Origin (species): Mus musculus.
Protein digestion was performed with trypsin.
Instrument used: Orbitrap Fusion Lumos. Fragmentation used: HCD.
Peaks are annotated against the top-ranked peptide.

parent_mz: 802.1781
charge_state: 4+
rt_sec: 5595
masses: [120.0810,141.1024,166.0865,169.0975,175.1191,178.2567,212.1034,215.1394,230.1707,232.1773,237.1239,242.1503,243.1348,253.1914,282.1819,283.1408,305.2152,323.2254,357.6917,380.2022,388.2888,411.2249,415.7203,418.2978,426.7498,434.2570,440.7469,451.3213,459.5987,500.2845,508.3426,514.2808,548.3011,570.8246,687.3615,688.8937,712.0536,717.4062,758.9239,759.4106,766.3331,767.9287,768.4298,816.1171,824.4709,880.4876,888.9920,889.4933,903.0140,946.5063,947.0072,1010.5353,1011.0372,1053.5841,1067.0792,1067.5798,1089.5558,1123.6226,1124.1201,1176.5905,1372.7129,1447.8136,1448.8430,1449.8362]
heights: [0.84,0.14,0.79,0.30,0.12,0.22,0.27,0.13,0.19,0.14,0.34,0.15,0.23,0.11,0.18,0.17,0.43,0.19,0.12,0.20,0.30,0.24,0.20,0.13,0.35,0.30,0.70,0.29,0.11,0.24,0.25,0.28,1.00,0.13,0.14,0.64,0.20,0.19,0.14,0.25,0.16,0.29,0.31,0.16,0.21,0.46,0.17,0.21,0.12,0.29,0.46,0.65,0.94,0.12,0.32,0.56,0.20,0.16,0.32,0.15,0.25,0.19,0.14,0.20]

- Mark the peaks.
  m/z 166.0865: y1 +F
m/z 237.1239: y2 +A
m/z 434.2570: b1 +[+304.2071]-E
m/z 548.3011: b2 +N
m/z 688.8937: b7^2+
m/z 717.4062: b8^2+ +G
m/z 767.9287: b9^2+ +T
m/z 824.4709: b10^2+ +L
m/z 888.9920: b11^2+ +E
m/z 946.5063: b12^2+ +D
m/z 1010.5353: b13^2+ +Q
m/z 1067.0792: b14^2+ +I
m/z 1123.6226: b15^2+ +I
m/z 758.9239: b9-18^2+
m/z 282.1819: internal PAL
m/z 283.1408: internal PNA
m/z 411.2249: internal PALE
m/z 120.0810: imm. F
m/z 305.2152: intact tag
m/z 768.4298: b9^2+ iso1
m/z 889.4933: b11^2+ iso1
m/z 947.0072: b12^2+ iso1
m/z 1011.0372: b13^2+ iso1
m/z 1067.5798: b14^2+ iso1
m/z 1124.1201: b15^2+ iso1

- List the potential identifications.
  * [+304.2071]-ENPNANK[+304.2071]GTLEDQIIQANPALEAF	99%

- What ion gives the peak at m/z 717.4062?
  It is b8^2+ at m/z 717.4062: the first 8 residues (ENPNANKG), charge 2+.